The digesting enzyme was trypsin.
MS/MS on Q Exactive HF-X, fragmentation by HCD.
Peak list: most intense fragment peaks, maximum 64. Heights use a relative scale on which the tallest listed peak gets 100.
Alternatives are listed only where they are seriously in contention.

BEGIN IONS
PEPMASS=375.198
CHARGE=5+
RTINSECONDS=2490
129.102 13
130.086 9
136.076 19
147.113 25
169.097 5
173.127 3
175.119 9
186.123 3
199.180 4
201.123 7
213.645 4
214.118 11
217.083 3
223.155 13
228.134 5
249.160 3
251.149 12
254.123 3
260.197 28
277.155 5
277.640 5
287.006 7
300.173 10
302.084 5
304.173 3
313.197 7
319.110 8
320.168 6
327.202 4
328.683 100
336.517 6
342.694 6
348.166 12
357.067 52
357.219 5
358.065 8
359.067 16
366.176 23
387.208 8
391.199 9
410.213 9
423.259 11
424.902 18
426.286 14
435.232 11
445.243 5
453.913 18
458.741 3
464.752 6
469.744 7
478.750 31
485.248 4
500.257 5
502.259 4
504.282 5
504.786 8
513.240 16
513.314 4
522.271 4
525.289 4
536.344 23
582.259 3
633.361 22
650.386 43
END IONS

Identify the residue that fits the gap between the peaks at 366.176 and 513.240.
Gap of 147.064 observed, consistent with residue mass 147.068 for phenylalanine (F).

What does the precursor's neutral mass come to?
Subtract 1.00728 from the m/z and multiply the result by 5: 1870.954 Da.

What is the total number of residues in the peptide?
The peptide has 17 residues.

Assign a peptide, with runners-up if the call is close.
HIDFSLRSPYGGGRPGR
How sure: 99%
Other candidates: none found

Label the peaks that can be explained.
y(1) (175.12) | y(6)^2+ (300.17) | y(7)^2+ (328.68) | y(8)^2+ (410.21) | y(9)^2+ (458.74) | y(10)^2+ (502.26) | y(11)^3+ (387.21) | y(12)^3+ (424.90) | y(13)^3+ (453.91) | b(2) (251.15) | b(3) (366.18) | b(4) (513.24) | b(7)^2+ (435.23) | b(8)^2+ (478.75) | y(5)-NH3 (525.29) | y(7)-NH3^2+ (320.17) | b(3)-H2O (348.17) | b(8)-H2O^2+ (469.74) | a(2) (223.16) | a(4) (485.25) | int. SL-CO (173.13) | int. SL (201.12) | immonium Y (136.08)

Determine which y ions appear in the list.
y1, y6, y7, y8, y9, y10, y11, y12 and y13.